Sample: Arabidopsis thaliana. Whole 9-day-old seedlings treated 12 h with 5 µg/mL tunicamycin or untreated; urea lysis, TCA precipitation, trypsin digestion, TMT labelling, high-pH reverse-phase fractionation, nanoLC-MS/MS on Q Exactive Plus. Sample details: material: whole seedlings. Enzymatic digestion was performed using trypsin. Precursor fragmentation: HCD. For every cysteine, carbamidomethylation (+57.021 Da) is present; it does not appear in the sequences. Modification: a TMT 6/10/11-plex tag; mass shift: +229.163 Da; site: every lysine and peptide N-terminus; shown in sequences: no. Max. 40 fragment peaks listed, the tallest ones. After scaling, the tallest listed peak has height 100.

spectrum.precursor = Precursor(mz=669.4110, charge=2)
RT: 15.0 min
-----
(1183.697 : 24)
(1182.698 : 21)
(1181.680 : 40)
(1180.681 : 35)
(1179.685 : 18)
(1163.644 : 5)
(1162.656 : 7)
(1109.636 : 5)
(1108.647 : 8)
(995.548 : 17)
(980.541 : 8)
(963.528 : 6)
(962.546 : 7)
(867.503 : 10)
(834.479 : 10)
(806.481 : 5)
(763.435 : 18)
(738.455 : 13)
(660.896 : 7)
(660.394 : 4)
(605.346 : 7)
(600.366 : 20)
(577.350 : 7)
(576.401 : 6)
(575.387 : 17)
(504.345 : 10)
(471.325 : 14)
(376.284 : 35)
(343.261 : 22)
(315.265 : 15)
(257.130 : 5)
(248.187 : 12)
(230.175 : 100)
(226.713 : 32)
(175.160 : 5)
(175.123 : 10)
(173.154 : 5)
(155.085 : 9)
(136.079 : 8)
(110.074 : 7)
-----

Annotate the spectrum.
y1 at 376.284 | y2 at 504.345 | y3 at 575.387 | y4 at 738.455 | y5 at 867.503 | y6 at 995.548 | b1 at 343.261 | b2 at 471.325 | b3 at 600.366 | b4 at 763.435 | b5 at 834.479 | b6 at 962.546 | a1 at 315.265 | a5 at 806.481 | parent-18^2+ at 660.394 | parent-17^2+ at 660.896 | Imm-Y at 136.079 | whole tag at 230.175

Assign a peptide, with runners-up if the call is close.
LQEYAQK 99%

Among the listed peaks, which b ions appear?
b1, b2, b3, b4, b5 and b6.

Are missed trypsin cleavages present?
Missed sites: 0.

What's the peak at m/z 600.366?
m/z 600.366 = b3; the first 3 residues (LQE), charge 1+.

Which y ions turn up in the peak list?
y1, y2, y3, y4, y5 and y6.